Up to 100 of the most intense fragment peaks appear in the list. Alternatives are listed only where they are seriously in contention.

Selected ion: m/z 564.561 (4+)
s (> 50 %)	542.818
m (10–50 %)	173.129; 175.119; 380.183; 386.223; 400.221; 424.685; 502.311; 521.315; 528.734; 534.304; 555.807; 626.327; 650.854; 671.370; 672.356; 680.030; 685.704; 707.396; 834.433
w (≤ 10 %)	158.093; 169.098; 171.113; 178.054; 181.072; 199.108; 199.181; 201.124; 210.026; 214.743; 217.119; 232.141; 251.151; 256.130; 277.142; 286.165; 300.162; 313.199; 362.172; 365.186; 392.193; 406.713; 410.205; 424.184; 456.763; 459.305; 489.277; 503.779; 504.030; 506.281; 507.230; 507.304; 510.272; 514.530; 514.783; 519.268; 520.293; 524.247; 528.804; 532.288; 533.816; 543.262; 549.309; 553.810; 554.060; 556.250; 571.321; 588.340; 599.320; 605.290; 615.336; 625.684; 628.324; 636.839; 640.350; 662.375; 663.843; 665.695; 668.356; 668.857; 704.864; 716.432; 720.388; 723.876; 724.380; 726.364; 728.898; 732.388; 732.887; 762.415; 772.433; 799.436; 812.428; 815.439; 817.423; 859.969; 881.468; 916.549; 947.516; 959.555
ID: TVHRPAHLANLERLDK[Carbamyl]EGR (confidence 0.70) or something else (confidence 0.30)
Measured neutral mass: 2254.215 Da
Interpreted peaks:
y1-NH3: 158.093
a2: 173.129
y1: 175.119
b2: 201.124
y2: 232.141
b7(2+): 400.221
b8(2+): 456.763
y17(4+): 514.530
y17(4+) isotope: 514.783
y4: 532.288
b10(2+): 549.309
y10-NH3(2+): 628.324
y10(2+): 636.839
b6: 662.375
y11-NH3(2+): 663.843
y11(2+): 672.356
y17(3+): 685.704
y12-NH3(2+): 720.388
y12(2+): 728.898
b7: 799.436
y15(2+): 881.468

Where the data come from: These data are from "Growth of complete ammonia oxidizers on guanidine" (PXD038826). The sample originates from Candidatus Nitrospira inopinata. Digestion enzyme: trypsin. MS instrument: Q Exactive HF | fragmentation: HCD.